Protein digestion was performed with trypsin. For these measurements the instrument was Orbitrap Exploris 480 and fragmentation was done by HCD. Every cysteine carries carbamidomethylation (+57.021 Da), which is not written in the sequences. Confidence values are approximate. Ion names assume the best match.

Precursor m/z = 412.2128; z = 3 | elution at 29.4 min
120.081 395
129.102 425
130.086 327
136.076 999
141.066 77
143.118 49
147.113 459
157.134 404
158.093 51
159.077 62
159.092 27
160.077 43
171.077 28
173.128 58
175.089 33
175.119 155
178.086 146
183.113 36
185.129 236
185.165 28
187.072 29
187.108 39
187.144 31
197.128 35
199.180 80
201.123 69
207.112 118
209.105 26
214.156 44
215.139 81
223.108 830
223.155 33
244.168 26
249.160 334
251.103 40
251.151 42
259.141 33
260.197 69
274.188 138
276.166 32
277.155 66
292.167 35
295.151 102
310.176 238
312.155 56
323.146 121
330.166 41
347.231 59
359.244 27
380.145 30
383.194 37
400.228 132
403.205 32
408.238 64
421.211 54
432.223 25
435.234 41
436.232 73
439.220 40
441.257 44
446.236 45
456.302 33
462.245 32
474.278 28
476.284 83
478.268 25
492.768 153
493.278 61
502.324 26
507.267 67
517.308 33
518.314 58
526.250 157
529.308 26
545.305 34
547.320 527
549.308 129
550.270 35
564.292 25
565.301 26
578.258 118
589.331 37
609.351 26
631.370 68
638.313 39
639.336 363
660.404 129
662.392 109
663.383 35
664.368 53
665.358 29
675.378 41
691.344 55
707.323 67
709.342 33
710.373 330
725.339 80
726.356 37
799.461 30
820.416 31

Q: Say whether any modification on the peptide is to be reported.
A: None.

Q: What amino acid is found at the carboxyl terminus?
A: Lysine, i.e. K.

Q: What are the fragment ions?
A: 147.113 y1, 260.197 y2, 347.231 y3, 478.268 y4, 549.308 y5, 662.392 y6, 799.461 y7, 400.228 y7^2, 492.768 y10^2, 251.103 b2, 129.102 y1-H2O, 130.086 y1-NH3, 565.301 y11-H2O^2, 223.108 a2, 323.146 internal-GGAH, 136.076 imm Y

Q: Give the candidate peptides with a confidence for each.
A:
1) SYGGAHIAMSIK	0.99

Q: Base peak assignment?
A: m/z 136.076 = imm Y; the immonium ion of tyrosine.